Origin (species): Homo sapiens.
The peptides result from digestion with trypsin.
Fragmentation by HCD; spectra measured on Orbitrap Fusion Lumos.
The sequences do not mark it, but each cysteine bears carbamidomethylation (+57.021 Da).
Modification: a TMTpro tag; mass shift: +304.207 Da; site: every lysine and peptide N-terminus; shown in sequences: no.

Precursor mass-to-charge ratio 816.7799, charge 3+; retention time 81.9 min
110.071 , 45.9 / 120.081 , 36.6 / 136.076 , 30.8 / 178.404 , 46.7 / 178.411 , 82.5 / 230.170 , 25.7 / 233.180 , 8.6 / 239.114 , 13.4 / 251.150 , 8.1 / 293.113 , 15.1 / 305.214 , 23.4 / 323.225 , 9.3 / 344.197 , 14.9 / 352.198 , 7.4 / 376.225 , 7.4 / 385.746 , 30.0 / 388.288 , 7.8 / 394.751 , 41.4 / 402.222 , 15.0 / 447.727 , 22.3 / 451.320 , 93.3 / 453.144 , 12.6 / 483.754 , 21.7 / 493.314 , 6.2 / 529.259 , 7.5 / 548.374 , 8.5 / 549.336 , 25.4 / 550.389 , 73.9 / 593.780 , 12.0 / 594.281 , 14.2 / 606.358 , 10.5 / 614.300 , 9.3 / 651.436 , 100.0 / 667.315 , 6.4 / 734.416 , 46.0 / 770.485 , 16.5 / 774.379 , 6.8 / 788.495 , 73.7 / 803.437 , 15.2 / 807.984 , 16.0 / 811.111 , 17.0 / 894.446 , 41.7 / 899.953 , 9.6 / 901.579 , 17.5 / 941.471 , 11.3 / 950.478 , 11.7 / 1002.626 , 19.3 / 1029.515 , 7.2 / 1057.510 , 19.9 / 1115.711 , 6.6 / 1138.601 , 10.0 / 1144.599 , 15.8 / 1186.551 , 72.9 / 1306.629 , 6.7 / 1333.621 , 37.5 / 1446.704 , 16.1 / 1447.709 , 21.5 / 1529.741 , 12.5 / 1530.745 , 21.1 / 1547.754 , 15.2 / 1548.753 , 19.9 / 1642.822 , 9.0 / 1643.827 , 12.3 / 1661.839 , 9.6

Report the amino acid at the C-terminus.
Lysine, written K.

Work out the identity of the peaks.
451.320: y1 +K, 550.389: y2 +V, 651.436: y3 +T, 788.495: y4 +H, 394.751: y4^2+, 901.579: y5 +L, 1002.626: y6 +T, 1115.711: y7 +L, 549.336: b2 +PF, 606.358: b3 +G, 734.416: b4 +Q, 894.446: b5 +C, 1057.510: b6 +Y, 1186.551: b7 +E, 1333.621: b8 +F, 1446.704: b9 +L, 1547.754: b10 +T, 770.485: y4-18, 385.746: y4-18^2+, 1529.741: b10-18, 1642.822: b11-18, 941.471: b13-17^2+, 1029.515: a6, 811.111: parent-17^3+, 239.114: int. HT, 251.150: int. LH, 293.113: int. YE, 352.198: int. TLH, 453.144: int. CYE, 110.071: Imm-H, 120.081: Imm-F, 136.076: Imm-Y, 305.214: whole tag, 1447.709: b9 iso1, 1530.745: b10-18 iso1, 1548.753: b10 iso1, 1643.827: b11-18 iso1

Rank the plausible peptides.
  PFGQCYEFLTLHTVK - firm

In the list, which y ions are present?
y1, y2, y3, y4, y5, y6 and y7.

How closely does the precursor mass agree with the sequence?
Taking 816.7796 as the calculated m/z, the error equals +0.4 ppm.

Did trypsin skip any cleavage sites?
Count: 0.

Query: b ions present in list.
b2, b3, b4, b5, b6, b7, b8, b9 and b10.